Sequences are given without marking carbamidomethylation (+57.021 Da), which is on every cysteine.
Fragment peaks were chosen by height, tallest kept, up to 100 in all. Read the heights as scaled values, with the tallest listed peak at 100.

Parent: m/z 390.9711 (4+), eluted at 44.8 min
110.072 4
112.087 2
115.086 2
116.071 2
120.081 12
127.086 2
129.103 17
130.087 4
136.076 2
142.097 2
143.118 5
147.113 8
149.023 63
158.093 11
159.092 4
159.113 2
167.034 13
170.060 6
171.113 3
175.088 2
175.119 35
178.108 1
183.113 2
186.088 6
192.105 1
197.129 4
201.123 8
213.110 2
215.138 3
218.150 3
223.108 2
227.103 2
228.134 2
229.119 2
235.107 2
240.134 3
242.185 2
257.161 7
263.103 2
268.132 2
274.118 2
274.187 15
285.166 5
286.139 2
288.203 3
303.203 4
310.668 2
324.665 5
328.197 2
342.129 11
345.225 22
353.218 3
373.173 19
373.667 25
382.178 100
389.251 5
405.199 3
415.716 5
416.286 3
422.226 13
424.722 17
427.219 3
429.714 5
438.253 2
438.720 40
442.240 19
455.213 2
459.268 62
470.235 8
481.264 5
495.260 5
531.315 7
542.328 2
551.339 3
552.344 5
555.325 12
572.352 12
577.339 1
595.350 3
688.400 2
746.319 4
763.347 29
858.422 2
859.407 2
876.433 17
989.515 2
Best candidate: QRHPEDIIINAVR (firm, 99%)
Modified residues: none; Monoisotopic mass: 1559.8532 Da; Error: +1.3 ppm; Protein match: Large ribosomal subunit protein uL13 (rplM, Q1DAU5); Position in protein: 101-113
Interpreted peaks: 110.072 (imm. H) | 112.087 (imm. R-NH3) | 143.118 (int AV-CO) | 158.093 (y1-NH3) | 171.113 (int AV) | 175.119 (y1) | 186.088 (int NA) | 201.123 (int DI-CO) | 227.103 (int PE) | 228.134 (int IN) | 229.119 (int DI) | 257.161 (y2-NH3) | 274.187 (y2) | 285.166 (b2) | 324.665 (b5++) | 328.197 (y3-NH3) | 342.129 (int PED) | 345.225 (y3) | 373.173 (b6-H2O++) | 373.667 (b6-NH3++) | 382.178 (b6++) | 405.199 (b3-NH3) | 422.226 (b3) | 429.714 (b7-H2O++) | 438.720 (b7++) | 442.240 (y4-NH3) | 455.213 (int PEDI) | 459.268 (y4) | 495.260 (b8++) | 555.325 (y5-NH3) | 572.352 (y5) | 746.319 (b6-NH3) | 763.347 (b6) | 858.422 (b7-H2O) | 859.407 (b7-NH3) | 876.433 (b7) | 989.515 (b8)
Another precursor seems to contribute: VKGGLSVDIGVK, 3+, precursor 391.24. Ions: 147.113 (y1) | 303.203 (y3) | 416.286 (y4) | 531.315 (y5) | 542.328 (b6)

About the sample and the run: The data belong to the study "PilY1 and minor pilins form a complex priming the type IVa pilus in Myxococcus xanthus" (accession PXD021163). organism=Myxococcus xanthus DK 1622. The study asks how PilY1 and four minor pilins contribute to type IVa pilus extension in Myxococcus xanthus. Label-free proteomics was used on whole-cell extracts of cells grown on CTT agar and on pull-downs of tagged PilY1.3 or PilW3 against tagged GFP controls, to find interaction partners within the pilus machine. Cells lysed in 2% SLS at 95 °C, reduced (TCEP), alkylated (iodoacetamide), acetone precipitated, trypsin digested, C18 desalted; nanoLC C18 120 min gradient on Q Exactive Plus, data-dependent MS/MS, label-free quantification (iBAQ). Recorded for this sample: strain: DK1622 derivative. Digestion protease: trypsin.